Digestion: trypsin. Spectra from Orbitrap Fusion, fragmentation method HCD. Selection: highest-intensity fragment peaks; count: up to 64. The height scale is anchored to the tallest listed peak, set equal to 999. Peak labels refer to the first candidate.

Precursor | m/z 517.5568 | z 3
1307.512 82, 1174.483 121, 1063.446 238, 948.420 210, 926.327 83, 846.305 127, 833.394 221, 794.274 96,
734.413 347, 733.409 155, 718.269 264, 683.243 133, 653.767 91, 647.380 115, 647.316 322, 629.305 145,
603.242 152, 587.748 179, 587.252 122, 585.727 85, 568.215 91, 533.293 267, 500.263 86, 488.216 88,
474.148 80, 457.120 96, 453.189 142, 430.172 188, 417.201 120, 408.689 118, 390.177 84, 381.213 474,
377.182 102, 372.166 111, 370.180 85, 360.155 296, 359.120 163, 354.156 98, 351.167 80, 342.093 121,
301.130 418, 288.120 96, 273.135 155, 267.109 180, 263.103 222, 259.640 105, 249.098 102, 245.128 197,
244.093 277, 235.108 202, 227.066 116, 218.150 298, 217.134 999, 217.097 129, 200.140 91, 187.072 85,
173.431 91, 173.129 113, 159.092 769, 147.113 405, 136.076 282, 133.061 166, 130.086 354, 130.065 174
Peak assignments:
147.113  y1
218.150  y2
381.213  y3
259.640  y4++
647.316  y5
833.394  y6
417.201  y6++
948.420  y7
1063.446  y8
653.767  y10++
245.128  b2
360.155  b3
488.216  b4
603.242  b5
718.269  b6
585.727  b9++
130.086  y1-NH3
200.140  y2-H2O
500.263  y4-H2O
629.305  y5-H2O
408.689  y6-NH3++
1174.483  y9-NH3
587.252  y9-H2O++
587.748  y9-NH3++
217.134  a2
235.108  internal YA
244.093  internal DQ
249.098  internal EH-H2O
263.103  internal FD
267.109  internal EH
273.135  internal HY-CO
301.130  internal HY
359.120  internal DQD
372.166  internal HYA
430.172  internal EHY
453.189  internal WEH
474.148  internal DQDD
568.215  internal DWEH
136.076  Imm-Y
159.092  Imm-W
Candidate sequences:
- PFDQDDWEHYAK - 0.99
Modifications: none
Error: +0.8 ppm
Bonds covered: 10 of 11
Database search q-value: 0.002
Order taken from the database: P1-F2